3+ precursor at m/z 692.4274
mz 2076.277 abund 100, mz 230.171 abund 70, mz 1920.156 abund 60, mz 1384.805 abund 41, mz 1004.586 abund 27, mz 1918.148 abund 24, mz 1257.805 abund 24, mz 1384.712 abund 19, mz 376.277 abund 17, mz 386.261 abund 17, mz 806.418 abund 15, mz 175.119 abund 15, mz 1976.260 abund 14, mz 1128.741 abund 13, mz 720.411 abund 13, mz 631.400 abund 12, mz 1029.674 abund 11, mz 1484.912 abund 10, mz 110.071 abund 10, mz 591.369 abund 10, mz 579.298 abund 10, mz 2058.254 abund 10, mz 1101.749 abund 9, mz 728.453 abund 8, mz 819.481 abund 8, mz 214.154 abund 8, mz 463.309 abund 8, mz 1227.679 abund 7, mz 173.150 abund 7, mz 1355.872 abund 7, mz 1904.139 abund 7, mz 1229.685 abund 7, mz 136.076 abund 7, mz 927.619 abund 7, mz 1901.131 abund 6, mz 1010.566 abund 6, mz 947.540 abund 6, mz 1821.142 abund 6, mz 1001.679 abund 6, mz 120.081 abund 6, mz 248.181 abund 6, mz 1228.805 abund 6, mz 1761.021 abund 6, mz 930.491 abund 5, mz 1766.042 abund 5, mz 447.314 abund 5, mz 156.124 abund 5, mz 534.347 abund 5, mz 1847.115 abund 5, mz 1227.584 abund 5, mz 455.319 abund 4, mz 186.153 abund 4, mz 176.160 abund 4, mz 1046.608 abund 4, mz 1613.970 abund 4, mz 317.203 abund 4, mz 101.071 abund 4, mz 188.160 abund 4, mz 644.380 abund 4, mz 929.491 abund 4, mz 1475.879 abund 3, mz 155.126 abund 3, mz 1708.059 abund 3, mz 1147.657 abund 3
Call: [TMT6plex]-IK[Succinyl]K[TMT6plex]TVQVEQSK[TMT6plex]
Assignment confidence: tentative, 40%
Peak identities: 101.071 (imm(Q)); 230.171 (intact tag); 376.277 (y1); 463.309 (y2); 591.369 (y3); 720.411 (y4); 819.481 (y5); 947.540 (y6); 1001.679 (a4); 1029.674 (b4); 1046.608 (y7); 1128.741 (b5); 1147.657 (y8); 1355.872 (b7); 1484.912 (b8)

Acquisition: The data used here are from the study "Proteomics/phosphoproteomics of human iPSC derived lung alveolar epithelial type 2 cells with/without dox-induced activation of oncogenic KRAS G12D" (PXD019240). The specimen is from Homo sapiens. Experimental condition: strain: iPSC line with NKX2-1 GFP and SFTPC tdTomato reporters; material: iPSC-derived alveolar epithelial type 2 cells; genotype: doxycycline-inducible KRAS G12D in AAVS1; extract: whole proteome; tmt mix: doxycycline vs vehicle. The proteins were cleaved with trypsin. Spectra from Q Exactive HF-X. The peak lists were processed by MaxQuant, which moves fragments of known charge to their 1+ m/z.